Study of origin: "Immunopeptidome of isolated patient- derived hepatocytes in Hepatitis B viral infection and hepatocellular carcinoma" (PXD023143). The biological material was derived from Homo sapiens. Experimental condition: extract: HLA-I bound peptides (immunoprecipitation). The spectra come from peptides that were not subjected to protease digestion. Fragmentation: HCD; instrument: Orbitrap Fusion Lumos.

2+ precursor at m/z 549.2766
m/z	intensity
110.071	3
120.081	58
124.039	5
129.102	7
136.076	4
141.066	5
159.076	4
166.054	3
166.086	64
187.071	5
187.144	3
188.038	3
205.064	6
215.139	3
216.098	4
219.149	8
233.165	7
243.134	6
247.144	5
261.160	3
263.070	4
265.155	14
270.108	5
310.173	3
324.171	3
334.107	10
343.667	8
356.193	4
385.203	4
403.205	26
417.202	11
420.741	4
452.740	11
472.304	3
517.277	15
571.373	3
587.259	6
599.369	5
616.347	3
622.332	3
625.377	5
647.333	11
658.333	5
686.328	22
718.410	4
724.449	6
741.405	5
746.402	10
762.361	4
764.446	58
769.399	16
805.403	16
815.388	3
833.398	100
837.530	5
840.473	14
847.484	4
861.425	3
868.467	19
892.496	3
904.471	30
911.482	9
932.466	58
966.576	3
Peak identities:
y1+ +F: 166.086
y2+ +V: 265.155
y6+: 764.446
y7+ +M[+15.9949]: 911.482
b2+ +AD: 187.071
b3+ +M[+15.9949]: 334.107
b5+ +PR: 587.259
b6+ +V: 686.328
b6++: 343.667
b7+ +F: 833.398
b7++: 417.202
b8+ +V: 932.466
y2-H2O+: 247.144
y7-CH4SO+: 847.484
b3-CH4SO+: 270.108
b6-CH4SO+: 622.332
b7-CH4SO+: 769.399
b7-H2O+: 815.388
b8-CH4SO+: 868.467
a2+: 159.076
a6+: 658.333
a7+: 805.403
a8+: 904.471
precursor-CH4SO++: 517.277
internal DM[+15.9949]: 263.070
internal PRVFV: 599.369
immonium F: 120.081
Hits: {"ADM[+15.9949]PRVFVF": "almost certain, 99%"}
Modified residues: oxidation on M3
Chemical formula: C51H76N12O13S
Monoisotopic mass: 1096.5376 Da
Matched intensity: 73%
Cleavages seen: 6 of 8
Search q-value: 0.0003
Source protein: Vang-like protein 1 (VANGL1, Q8TAA9)
Location: 177-185
Organism: Homo sapiens
Precursor neutral mass: 1096.539 Da
Further peaks fit a co-eluting peptide: RLINQVLEL (2+), giving b5+ 625.377, b6+ 724.449, b7+ 837.530, b8+ 966.576